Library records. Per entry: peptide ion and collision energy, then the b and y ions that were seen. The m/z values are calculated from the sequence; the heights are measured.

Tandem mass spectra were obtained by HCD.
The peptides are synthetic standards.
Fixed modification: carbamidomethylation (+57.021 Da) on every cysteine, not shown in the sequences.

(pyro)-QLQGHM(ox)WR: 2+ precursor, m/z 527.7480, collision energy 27
175.119 [39.99%] y1
225.123 [20.00%] b2
323.150 [33.01%] y4^2
351.661 [50.00%] y5^2
353.182 [54.98%] b3
361.198 [58.01%] y2
410.203 [15.00%] b4
415.690 [42.99%] y6^2
508.234 [62.99%] y3
547.262 [49.00%] b5
645.293 [33.01%] y4
694.298 [26.00%] b6
702.314 [100.00%] y5
830.373 [10.00%] y6
880.377 [14.00%] b7

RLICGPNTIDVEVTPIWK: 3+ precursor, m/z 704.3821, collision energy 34
147.113 [46.29%] y1
270.192 [5.55%] b2
333.192 [51.86%] y2
383.277 [25.93%] b3
446.276 [5.55%] y3
456.740 [50.00%] b8^2
543.329 [100.00%] y4
600.329 [46.29%] b5
644.377 [31.47%] y5
743.445 [27.78%] y6
811.424 [37.04%] b7
872.488 [38.89%] y7
912.472 [40.75%] b8
971.556 [14.82%] y8
1025.556 [11.11%] b9
1086.583 [44.43%] y9
1140.583 [40.75%] b10

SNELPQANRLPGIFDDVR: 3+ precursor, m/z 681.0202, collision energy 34
175.119 [8.00%] y1
202.082 [40.99%] b2
274.187 [75.98%] y2
331.125 [48.00%] b3
389.214 [9.00%] y3
444.209 [3.00%] b4
459.738 [1.00%] y8^2
651.310 [4.00%] y5
686.870 [7.00%] y12^2
750.900 [8.00%] y13^2
799.426 [100.00%] y14^2
821.415 [3.00%] y7
855.968 [11.00%] y15^2
918.468 [12.00%] y8
920.489 [8.00%] y16^2
1031.552 [2.00%] y9

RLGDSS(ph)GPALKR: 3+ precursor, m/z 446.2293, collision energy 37
175.119 [50.98%] y1
208.653 [2.00%] y3^2
244.171 [2.00%] y4^2
270.192 [4.00%] b2
292.698 [35.01%] y5^2
303.214 [24.00%] y2
321.208 [4.00%] y6^2
327.214 [14.00%] b3
416.298 [64.01%] y3
442.241 [58.98%] b4
487.335 [100.00%] y4
529.273 [1.00%] b5
584.388 [52.98%] y5
641.409 [5.00%] y6